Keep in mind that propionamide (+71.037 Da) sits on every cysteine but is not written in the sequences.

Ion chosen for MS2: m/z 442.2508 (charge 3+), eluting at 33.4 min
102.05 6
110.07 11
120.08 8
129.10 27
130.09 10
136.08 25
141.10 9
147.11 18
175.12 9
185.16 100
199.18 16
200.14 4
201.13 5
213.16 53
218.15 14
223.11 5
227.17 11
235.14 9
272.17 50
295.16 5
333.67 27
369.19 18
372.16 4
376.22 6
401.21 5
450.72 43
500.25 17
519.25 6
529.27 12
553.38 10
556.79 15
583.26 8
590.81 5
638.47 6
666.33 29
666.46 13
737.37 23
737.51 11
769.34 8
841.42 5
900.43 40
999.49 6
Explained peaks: 175.12 (y1 +R); 272.17 (y2 +P); 401.21 (y3 +E); 529.27 (y4 +Q); 666.33 (y5 +H); 333.67 (y5^2+); 737.37 (y6 +A); 369.19 (y6^2+); 900.43 (y7 +Y); 450.72 (y7^2+); 999.49 (y8 +V); 500.25 (y8^2+); 556.79 (y9^2+ +I); 213.16 (b2 +VL); 185.16 (a2); 199.18 (LI-CO internal); 227.17 (LI internal); 376.22 (IVY internal); 102.05 (E immonium); 110.07 (H immonium); 136.08 (Y immonium)
Assignment: VLIVYAHQEPR [99%]
PTMs: none | Chemical formula: C61H97N17O16 | Precursor mass error: +0.5 ppm | Intensity explained: 73% | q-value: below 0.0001 | Taxon: Bos taurus | Observed mass: 1323.731 Da

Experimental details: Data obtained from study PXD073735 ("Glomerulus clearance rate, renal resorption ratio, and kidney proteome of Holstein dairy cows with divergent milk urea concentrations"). Species: Bos taurus. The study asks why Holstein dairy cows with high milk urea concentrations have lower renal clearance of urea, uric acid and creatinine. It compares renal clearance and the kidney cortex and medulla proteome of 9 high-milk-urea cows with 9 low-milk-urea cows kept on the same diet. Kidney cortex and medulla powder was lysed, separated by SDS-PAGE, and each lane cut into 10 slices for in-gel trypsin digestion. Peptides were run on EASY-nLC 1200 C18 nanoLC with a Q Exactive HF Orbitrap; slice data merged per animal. Sample details: strain: German Holstein; material: kidney cortex and medulla; medium: total mixed ration, 15% crude protein. The peptides come from proteins digested with trypsin. Instrument: Q Exactive HF.